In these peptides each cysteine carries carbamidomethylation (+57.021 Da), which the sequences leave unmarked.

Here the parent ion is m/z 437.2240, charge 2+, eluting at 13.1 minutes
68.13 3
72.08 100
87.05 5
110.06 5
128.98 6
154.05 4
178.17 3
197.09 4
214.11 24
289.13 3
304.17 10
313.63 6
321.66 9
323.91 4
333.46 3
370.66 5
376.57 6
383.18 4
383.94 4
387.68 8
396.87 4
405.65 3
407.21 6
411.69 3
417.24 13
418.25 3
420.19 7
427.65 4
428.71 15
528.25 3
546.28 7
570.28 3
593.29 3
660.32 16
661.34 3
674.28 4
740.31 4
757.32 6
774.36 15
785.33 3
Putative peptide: VNNELER
Assignment confidence: very strong, 99%
Mods: none
Mass error: -2.0 ppm
Bond coverage: 5 of 6
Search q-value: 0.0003
Source protein: Glutamate dehydrogenase (gdhA1, I3R4R5)
Position in protein: 367-373
Precursor neutral mass: 872.433 Da
Stretches of unproven order: E6-R7
Annotation:
417.24	y3
546.28	y4
660.32	y5
774.36	y6
387.68	y6++
214.11	b2
570.28	b5
321.66	y5-H2O++
757.32	y6-NH3
428.71	precursor-NH3++
72.08	V immonium

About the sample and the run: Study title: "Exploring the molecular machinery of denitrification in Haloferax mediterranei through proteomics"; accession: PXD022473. The sample was obtained from Haloferax mediterranei ATCC 33500. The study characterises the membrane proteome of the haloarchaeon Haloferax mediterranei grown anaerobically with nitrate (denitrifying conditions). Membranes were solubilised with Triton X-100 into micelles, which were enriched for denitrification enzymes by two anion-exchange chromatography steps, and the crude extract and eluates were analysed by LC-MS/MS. Sample conditions: strain: R-4 (ATCC 33500); material: membrane fraction (detergent micelles); genotype: wild type; treatment: anaerobic with 50 mM nitrate (denitrifying); time: 6 days anaerobic incubation; medium: 20% salt water with 0.5% yeast extract; extract: Triton X-100 solubilised membrane proteins; method: reversed-phase peptide LC, positive ESI QTOF, Auto MS/MS. Digestion was done with trypsin. Peptides were fragmented with CID.